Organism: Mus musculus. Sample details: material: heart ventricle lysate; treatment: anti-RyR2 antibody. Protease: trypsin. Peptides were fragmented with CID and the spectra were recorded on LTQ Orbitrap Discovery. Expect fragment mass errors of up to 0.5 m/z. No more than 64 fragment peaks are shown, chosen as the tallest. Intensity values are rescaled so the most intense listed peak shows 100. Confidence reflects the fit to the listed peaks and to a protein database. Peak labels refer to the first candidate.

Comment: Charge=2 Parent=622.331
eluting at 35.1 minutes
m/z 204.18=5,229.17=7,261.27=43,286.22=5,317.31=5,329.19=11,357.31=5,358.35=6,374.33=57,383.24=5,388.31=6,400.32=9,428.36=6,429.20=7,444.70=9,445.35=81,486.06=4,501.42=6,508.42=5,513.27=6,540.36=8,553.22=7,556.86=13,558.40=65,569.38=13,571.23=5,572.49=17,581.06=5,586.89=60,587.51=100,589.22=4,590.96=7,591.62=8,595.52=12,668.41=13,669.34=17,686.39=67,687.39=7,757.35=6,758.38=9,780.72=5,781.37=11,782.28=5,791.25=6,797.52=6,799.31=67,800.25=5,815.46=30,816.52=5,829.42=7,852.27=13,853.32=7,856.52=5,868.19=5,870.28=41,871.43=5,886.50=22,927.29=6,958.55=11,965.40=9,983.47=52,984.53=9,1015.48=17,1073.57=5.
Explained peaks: 261.27 (y3), 374.33 (y4), 445.35 (y5), 558.40 (y6), 686.39 (y7), 815.46 (y8), 886.50 (y9), 1015.48 (y10), 508.42 (y10^2), 229.17 (b2), 358.35 (b3), 429.20 (b4), 799.31 (b7), 870.28 (b8), 983.47 (b9), 357.31 (y4-17), 428.36 (y5-17), 797.52 (y8-18), 781.37 (b7-18), 852.27 (b8-18), 965.40 (b9-18), 668.41 (b6-18 or y7-18), 669.34 (b6-17 or y7-17), 687.39 (y7 M+1), 800.25 (b7 M+1), 816.52 (y8 M+1), 871.43 (b8 M+1), 984.53 (b9 M+1)
Best hit: LDEAEQLALKGG (50%) / LDEAEQIALKGG (50%)
Precursor neutral mass: 1242.647 Da